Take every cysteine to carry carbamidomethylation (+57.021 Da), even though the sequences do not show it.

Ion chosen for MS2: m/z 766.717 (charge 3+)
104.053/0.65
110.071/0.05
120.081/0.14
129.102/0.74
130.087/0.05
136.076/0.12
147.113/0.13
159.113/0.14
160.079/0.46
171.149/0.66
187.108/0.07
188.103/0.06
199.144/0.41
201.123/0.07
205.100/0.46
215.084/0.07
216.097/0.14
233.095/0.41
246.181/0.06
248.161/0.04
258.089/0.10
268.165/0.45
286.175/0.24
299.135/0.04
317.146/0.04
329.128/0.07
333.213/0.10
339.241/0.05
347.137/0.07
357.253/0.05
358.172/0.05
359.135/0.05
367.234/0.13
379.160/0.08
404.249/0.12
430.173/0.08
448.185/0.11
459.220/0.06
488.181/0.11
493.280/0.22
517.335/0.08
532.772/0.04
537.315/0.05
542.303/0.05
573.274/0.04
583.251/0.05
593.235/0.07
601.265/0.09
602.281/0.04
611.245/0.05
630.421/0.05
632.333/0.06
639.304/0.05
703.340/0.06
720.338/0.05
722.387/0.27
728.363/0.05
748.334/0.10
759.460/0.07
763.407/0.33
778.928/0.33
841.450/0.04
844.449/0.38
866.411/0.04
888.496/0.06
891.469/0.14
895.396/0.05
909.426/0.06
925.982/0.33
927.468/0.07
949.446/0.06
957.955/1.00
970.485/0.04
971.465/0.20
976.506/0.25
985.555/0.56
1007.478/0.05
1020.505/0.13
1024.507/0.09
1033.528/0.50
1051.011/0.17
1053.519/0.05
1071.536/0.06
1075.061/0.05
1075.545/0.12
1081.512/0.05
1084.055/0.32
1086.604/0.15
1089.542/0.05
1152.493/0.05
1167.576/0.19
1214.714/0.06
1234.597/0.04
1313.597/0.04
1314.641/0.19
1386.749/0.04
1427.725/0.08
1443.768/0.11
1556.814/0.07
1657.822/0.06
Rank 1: MTNTYMLGGDKTPEEIIASVK, probability 99%
PTMs: none
Monoisotopic mass: 2297.1283 Da
Explained intensity: 52%
Neutral mass: 2297.129 Da
Annotation:
104.053	imm M
129.102	y1-H2O
130.087	y1-NH3
136.076	imm Y
147.113	y1
159.113	internal SV-CO
187.108	internal SV
188.103	internal TN-CO
205.100	a2
215.084	b2-H2O
216.097	internal TN
233.095	b2
246.181	y2
299.135	internal TNT-H2O
317.146	internal TNT
329.128	b3-H2O
333.213	y3
347.137	b3
358.172	internal GGDK
379.160	internal NTY
404.249	y4
430.173	b4-H2O
448.185	b4
493.280	y9++
517.335	y5
583.251	a5
593.235	b5-H2O
611.245	b5
630.421	y6
722.387	y14++
759.460	y7
778.928	y15++
844.449	y16++
888.496	y8
925.982	y17++
976.506	y18++
985.555	y9
1033.528	y19++
1075.545	y20-NH3++
1084.055	y20++
1086.604	y10
1313.597	b12
1386.749	y13
1443.768	y14
Further peaks fit a co-eluting peptide: VVSVPCTELFFEQPEAYRK, charge 3, m/z 767.05; its peaks: b2 199.144, b3 286.175, y4 537.315, y6 763.407, y7 891.469, y8 1020.505, y9 1167.576, y10 1314.641, y11 1427.725, y13 1657.822

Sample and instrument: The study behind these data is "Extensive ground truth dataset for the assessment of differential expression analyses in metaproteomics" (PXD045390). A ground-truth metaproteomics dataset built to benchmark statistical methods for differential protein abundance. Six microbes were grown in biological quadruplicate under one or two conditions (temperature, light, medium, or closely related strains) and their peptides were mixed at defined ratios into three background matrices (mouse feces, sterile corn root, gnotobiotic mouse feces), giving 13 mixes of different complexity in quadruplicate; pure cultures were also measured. Digestion was done with trypsin. Precursors were fragmented using HCD; instrument: Orbitrap Exploris 480.